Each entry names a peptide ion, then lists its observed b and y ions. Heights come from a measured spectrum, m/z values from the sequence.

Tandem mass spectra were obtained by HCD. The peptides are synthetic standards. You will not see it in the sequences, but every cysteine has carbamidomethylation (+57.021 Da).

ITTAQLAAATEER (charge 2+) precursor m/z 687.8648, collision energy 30
175.119 (50) = y1
215.139 (180) = b2
304.162 (100) = y2
316.187 (40) = b3
387.224 (70) = b4
433.204 (60) = y3
494.757 (20) = y9^2
515.282 (130) = b5
534.252 (170) = y4
605.289 (300) = y5
628.366 (60) = b6
631.323 (20) = y12^2
676.326 (599) = y6
699.404 (20) = b7
747.363 (999) = y7
860.447 (689) = y8
988.506 (470) = y9
1059.543 (220) = y10
1160.591 (280) = y11
1261.638 (70) = y12

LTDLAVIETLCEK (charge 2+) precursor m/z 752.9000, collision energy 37
147.113 (90) = y1
215.139 (270) = b2
276.155 (110) = y2
330.166 (999) = b3
436.186 (839) = y3
443.250 (160) = b4
514.287 (200) = b5
549.270 (340) = y4
613.356 (50) = b6
650.318 (519) = y5
779.360 (500) = y6
892.444 (669) = y7
991.513 (480) = y8
1062.550 (340) = y9
1175.634 (50) = y10
1290.661 (110) = y11

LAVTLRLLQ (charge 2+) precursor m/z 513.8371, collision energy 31
147.076 (330) = y1
185.128 (669) = b2
260.160 (70) = y2
284.197 (170) = b3
327.719 (20) = b6^2
385.245 (40) = b4
421.777 (40) = y7^2
529.346 (150) = y4
642.430 (300) = y5
654.430 (80) = b6
743.477 (999) = y6
767.514 (100) = b7
842.546 (799) = y7
880.598 (170) = b8
913.583 (320) = y8

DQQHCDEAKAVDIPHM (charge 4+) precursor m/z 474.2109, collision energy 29
150.058 (999) = y1
192.589 (20) = y3^2
244.093 (110) = b2
249.131 (10) = y4^2
255.109 (10) = b4^2
287.117 (130) = y2
384.170 (609) = y3
455.744 (40) = y8^2
462.544 (30) = y12^3
491.263 (90) = y9^2
497.254 (90) = y4
508.231 (120) = y13^3
550.917 (70) = y14^3
555.784 (40) = y10^2
582.262 (40) = b15^3
612.281 (170) = y5
613.298 (80) = y11^2
641.778 (20) = b11^2
693.313 (70) = y12^2
699.291 (110) = b12^2
711.349 (70) = y6
782.387 (90) = y7
984.348 (20) = b8

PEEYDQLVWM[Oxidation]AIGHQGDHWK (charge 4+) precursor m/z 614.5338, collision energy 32
147.113 (80) = y1
227.103 (130) = b2
333.192 (220) = y2
356.145 (320) = b3
454.212 (30) = y7^2
470.251 (220) = y3
482.723 (100) = y8^2
494.563 (140) = y12^3
519.209 (210) = b4
527.586 (10) = y13^3
539.265 (100) = y9^2
574.783 (300) = y10^2
634.235 (450) = b5
642.299 (140) = y5
648.301 (500) = y11^2
741.341 (999) = y12^2
762.294 (749) = b6
770.358 (120) = y6
790.875 (340) = y13^2
875.378 (450) = b7
907.417 (100) = y7
964.438 (340) = y8
974.447 (90) = b8
1077.522 (90) = y9
1148.560 (160) = y10
1295.595 (10) = y11

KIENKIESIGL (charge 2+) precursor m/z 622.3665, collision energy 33
132.102 (461) = y1
189.123 (999) = y2
242.186 (231) = b2
302.207 (205) = y3
363.729 (77) = b6^2
371.229 (307) = b3
389.239 (77) = y4
428.250 (154) = b7^2
471.766 (333) = b8^2
485.272 (436) = b4
518.282 (51) = y5
528.308 (179) = b9^2
556.819 (103) = b10^2
613.367 (333) = b5
631.366 (26) = y6
726.451 (179) = b6
759.461 (77) = y7
855.493 (231) = b7
873.504 (77) = y8
942.525 (282) = b8
1002.547 (205) = y9
1055.609 (128) = b9
1112.631 (51) = b10
1115.631 (77) = y10

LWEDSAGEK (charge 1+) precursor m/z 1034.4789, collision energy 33
147.113 (210) = y1
276.155 (100) = y2
300.171 (460) = b2
333.177 (639) = y3
404.214 (669) = y4
429.213 (130) = b3
491.246 (999) = y5
544.240 (130) = b4
606.273 (579) = y6
631.272 (90) = b5
702.309 (140) = b6
735.316 (659) = y7
759.331 (90) = b7
888.373 (80) = b8
921.395 (290) = y8

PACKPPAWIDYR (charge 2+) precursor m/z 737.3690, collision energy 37
169.097 (240) = b2
175.119 (110) = y1
329.128 (280) = b3
338.182 (789) = y2
453.209 (50) = y3
457.223 (60) = b4
460.735 (50) = y7^2
509.261 (100) = y8^2
554.276 (20) = b5
566.293 (30) = y4
752.373 (60) = y5
823.410 (100) = y6
920.462 (250) = y7
1017.515 (999) = y8
1145.610 (80) = y9
1305.641 (30) = y10